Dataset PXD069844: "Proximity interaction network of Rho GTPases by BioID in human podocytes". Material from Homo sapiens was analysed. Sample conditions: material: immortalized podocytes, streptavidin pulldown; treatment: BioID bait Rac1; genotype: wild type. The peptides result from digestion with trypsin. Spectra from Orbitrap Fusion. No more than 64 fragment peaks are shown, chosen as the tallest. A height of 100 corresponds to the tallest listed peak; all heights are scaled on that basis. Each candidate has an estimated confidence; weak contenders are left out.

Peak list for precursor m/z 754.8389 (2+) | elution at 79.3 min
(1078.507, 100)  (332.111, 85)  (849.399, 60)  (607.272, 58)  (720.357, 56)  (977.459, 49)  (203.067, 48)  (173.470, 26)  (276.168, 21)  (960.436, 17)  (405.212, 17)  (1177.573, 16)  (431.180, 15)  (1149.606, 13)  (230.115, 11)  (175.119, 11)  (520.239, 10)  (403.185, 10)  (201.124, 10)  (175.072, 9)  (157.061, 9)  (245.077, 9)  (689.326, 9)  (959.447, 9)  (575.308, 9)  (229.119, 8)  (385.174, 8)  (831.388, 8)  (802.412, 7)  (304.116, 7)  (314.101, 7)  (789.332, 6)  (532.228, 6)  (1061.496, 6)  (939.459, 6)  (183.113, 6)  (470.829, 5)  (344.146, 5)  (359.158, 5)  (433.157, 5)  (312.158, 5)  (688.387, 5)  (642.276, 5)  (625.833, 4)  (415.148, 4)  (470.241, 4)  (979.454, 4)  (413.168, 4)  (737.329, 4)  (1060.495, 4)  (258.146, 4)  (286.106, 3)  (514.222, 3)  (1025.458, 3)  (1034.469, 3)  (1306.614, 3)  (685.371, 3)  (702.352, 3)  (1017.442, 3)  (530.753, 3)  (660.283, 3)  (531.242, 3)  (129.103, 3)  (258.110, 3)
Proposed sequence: SDEVTQEISDETR
Posterior probability: 99%
Chemical formula: C59H97N17O29; Intensity explained: 83%; From protein: Mitogen-activated protein kinase kinase kinase kinase 5 (MAP4K5, Q9Y4K4); Position in protein: 797-809; Taxon: Homo sapiens
Annotation:
(1078.507, 100)[y(9)]  (332.111, 85)[b(3)]  (849.399, 60)[y(7)]  (607.272, 58)[y(5)]  (720.357, 56)[y(6)]  (977.459, 49)[y(8)]  (203.067, 48)[b(2)]  (173.470, 26)[?]  (276.168, 21)[y(2)]  (960.436, 17)[y(8)-NH3]  (405.212, 17)[y(3)]  (1177.573, 16)[y(10)]  (431.180, 15)[b(4)]  (1149.606, 13)[?]  (230.115, 11)[internal-TQ]  (175.119, 11)[y(1)]  (520.239, 10)[y(4)]  (403.185, 10)[a(4)]  (201.124, 10)[internal-VT]  (175.072, 9)[a(2)]  (157.061, 9)[?]  (245.077, 9)[internal-DE]  (689.326, 9)[?]  (959.447, 9)[y(8)-H2O]  (575.308, 9)[?]  (229.119, 8)[internal-EV]  (385.174, 8)[?]  (831.388, 8)[y(7)-H2O]  (802.412, 7)[?]  (304.116, 7)[a(3)]  (314.101, 7)[b(3)-H2O]  (789.332, 6)[b(7)]  (532.228, 6)[b(5)]  (1061.496, 6)[?]  (939.459, 6)[?]  (183.113, 6)[internal-VT-H2O]  (470.829, 5)[?]  (344.146, 5)[internal-DEV]  (359.158, 5)[internal-TQE]  (433.157, 5)[internal-SDET]  (312.158, 5)[?]  (688.387, 5)[?]  (642.276, 5)[b(6)-H2O]  (625.833, 4)[?]  (415.148, 4)[?]  (470.241, 4)[?]  (979.454, 4)[?]  (413.168, 4)[b(4)-H2O]  (737.329, 4)[?]  (1060.495, 4)[y(9)-H2O]  (258.146, 4)[?]  (286.106, 3)[?]  (514.222, 3)[b(5)-H2O]  (1025.458, 3)[?]  (1034.469, 3)[?]  (1306.614, 3)[y(11)]  (685.371, 3)[?]  (702.352, 3)[y(6)-H2O]  (1017.442, 3)[?]  (530.753, 3)[y(9)-H2O++]  (660.283, 3)[b(6)]  (531.242, 3)[y(9)-NH3++]  (129.103, 3)[?]  (258.110, 3)[internal-QE]